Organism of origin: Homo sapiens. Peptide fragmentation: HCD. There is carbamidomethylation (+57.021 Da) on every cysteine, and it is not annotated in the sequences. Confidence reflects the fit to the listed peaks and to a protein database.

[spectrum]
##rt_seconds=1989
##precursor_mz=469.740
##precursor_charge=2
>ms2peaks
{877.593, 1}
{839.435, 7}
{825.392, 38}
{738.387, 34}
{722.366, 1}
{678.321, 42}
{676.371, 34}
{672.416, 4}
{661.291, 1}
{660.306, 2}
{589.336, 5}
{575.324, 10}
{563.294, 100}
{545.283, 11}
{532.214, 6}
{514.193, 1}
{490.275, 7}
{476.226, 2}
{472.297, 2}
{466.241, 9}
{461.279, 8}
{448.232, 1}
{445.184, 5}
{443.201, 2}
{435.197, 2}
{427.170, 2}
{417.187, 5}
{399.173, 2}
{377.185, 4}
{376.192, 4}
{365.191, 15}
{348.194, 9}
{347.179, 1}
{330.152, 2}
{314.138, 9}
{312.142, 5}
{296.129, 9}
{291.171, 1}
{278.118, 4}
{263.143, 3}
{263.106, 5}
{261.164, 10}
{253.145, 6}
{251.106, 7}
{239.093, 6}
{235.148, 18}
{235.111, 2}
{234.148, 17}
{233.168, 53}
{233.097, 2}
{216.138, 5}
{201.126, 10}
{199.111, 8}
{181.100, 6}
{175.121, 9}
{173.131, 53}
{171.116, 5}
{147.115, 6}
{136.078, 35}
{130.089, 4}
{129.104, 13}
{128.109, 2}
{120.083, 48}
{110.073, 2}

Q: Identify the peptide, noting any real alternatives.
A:
  IFDPTMSK, 99%

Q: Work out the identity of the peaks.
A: 563.294 = y5 | 233.168 = a2 | 120.083 = F immonium | 678.321 = y6 | 825.392 = y7 | 234.148 = y2 | 365.191 = y3 | 129.104 = y1-H2O | 545.283 = y5-H2O | 261.164 = b2 | 466.241 = y4 | 348.194 = a3 | 314.138 = DPT internal | 296.129 = DPT-H2O internal | 199.111 = PT internal | 147.115 = y1 | 181.100 = PT-H2O internal | 445.184 = DPTM internal | 312.142 = PTM-H2O internal | 417.187 = PTMS internal | 171.116 = PT-CO internal | 216.138 = y2-H2O | 263.106 = FD internal | 130.089 = y1-NH3 | 376.192 = b3 | 233.097 = TM internal | 660.306 = y6-H2O | 235.111 = FD-CO internal | 330.152 = PTM internal | 448.232 = y4-H2O | 347.179 = y3-H2O | 661.291 = y6-NH3